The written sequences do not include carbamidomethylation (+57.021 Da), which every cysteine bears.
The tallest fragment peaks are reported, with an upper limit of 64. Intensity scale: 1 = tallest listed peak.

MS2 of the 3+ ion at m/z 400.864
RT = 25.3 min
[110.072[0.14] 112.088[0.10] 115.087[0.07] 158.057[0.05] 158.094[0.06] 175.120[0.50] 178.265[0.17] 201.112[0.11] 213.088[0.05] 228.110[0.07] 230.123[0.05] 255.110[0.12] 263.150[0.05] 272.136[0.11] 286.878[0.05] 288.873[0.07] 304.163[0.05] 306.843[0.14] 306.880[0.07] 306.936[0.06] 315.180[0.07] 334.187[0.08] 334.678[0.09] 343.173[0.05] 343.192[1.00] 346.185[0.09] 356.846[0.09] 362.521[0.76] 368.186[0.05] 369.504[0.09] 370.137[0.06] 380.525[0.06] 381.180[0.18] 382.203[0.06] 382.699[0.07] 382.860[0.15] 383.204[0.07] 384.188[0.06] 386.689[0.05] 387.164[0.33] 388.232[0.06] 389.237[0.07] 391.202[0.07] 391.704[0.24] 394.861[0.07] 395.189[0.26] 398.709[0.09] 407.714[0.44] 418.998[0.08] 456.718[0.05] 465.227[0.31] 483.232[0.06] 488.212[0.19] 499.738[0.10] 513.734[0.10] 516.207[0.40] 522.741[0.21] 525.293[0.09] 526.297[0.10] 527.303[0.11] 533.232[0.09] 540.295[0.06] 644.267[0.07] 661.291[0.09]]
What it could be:
  DRDEQRPER: secure
PTMs: none
Molecular formula: C46H77N19O19
Intensity explained: 62%
Species: Rhizobium etli
Neutral mass: 1199.570 Da
Assignments:
[110.072[0.14] [?] 112.088[0.10] [imm(R-NH3)] 115.087[0.07] [?] 158.057[0.05] [?] 158.094[0.06] [y1-NH3] 175.120[0.50] [y1] 178.265[0.17] [?] 201.112[0.11] [y3²⁺] 213.088[0.05] [?] 228.110[0.07] [?] 230.123[0.05] [?] 255.110[0.12] [b2-NH3] 263.150[0.05] [?] 272.136[0.11] [b2] 286.878[0.05] [?] 288.873[0.07] [?] 304.163[0.05] [y2] 306.843[0.14] [?] 306.880[0.07] [?] 306.936[0.06] [?] 315.180[0.07] [?] 334.187[0.08] [y5-H2O²⁺] 334.678[0.09] [y5-NH3²⁺] 343.173[0.05] [?] 343.192[1.00] [y5²⁺] 346.185[0.09] [?] 356.846[0.09] [?] 362.521[0.76] [y8³⁺] 368.186[0.05] [?] 369.504[0.09] [?] 370.137[0.06] [b3-NH3] 380.525[0.06] [?] 381.180[0.18] [?] 382.203[0.06] [?] 382.699[0.07] [?] 382.860[0.15] [?] 383.204[0.07] [y3-H2O] 384.188[0.06] [y3-NH3] 386.689[0.05] [?] 387.164[0.33] [b3] 388.232[0.06] [?] 389.237[0.07] [?] 391.202[0.07] [?] 391.704[0.24] [?] 394.861[0.07] [parent-H2O³⁺] 395.189[0.26] [parent-NH3³⁺] 398.709[0.09] [y6-H2O²⁺] 407.714[0.44] [y6²⁺] 418.998[0.08] [?] 456.718[0.05] [y7-NH3²⁺] 465.227[0.31] [y7²⁺] 483.232[0.06] [?] 488.212[0.19] [a4] 499.738[0.10] [?] 513.734[0.10] [b8²⁺] 516.207[0.40] [b4] 522.741[0.21] [?] 525.293[0.09] [?] 526.297[0.10] [?] 527.303[0.11] [?] 533.232[0.09] [?] 540.295[0.06] [y4-NH3] 644.267[0.07] [b5] 661.291[0.09] [?]]

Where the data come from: In terms of species, the sample is from Rhizobium etli CFN 42. Sample details: strain: CFN42; material: bacteroids from root nodules; setting: symbiosis with Phaseolus vulgaris; time: 18 days post-inoculation. Proteolytic enzyme: trypsin. Acquisition details: instrument LTQ, fragmentation HCD.